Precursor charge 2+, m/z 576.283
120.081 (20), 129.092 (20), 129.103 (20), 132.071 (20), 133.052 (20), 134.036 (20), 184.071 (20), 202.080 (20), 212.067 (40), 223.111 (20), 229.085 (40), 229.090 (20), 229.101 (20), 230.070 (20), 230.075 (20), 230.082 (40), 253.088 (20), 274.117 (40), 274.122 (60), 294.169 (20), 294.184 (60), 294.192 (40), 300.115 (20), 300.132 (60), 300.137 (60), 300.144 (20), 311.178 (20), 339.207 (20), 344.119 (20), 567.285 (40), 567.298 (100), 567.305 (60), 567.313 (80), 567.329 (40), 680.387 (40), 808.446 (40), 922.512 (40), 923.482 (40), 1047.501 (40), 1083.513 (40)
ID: NDNQISWFK [0.99]
PTMs: none
Calculated mass: 1150.5407 Da
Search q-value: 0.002
Organism: Chlamydomonas reinhardtii
Precursor neutral mass: 1150.551 Da
Interpreted peaks:
120.081 20 Imm-F
129.092 20 ?
129.103 20 y1-H2O
132.071 20 ?
133.052 20 ?
134.036 20 ?
184.071 20 ?
202.080 20 a2
212.067 40 b2-H2O
223.111 20 ?
229.085 40 ?
229.090 20 ?
229.101 20 ?
230.070 20 ?
230.075 20 b2
230.082 40 ?
253.088 20 ?
274.117 40 ?
274.122 60 ?
294.169 20 ?
294.184 60 y2
294.192 40 ?
300.115 20 ?
300.132 60 ?
300.137 60 ?
300.144 20 ?
311.178 20 ?
339.207 20 ?
344.119 20 b3
567.285 40 prec-H2O²⁺
567.298 100 y4
567.305 60 ?
567.313 80 ?
567.329 40 ?
680.387 40 y5
808.446 40 y6
922.512 40 ?
923.482 40 ?
1047.501 40 ?
1083.513 40 ?

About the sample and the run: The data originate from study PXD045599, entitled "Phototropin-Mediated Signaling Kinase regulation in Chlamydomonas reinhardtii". Sample organism: Chlamydomonas reinhardtii. Enzyme: trypsin. Acquisition was done on TripleTOF 5600.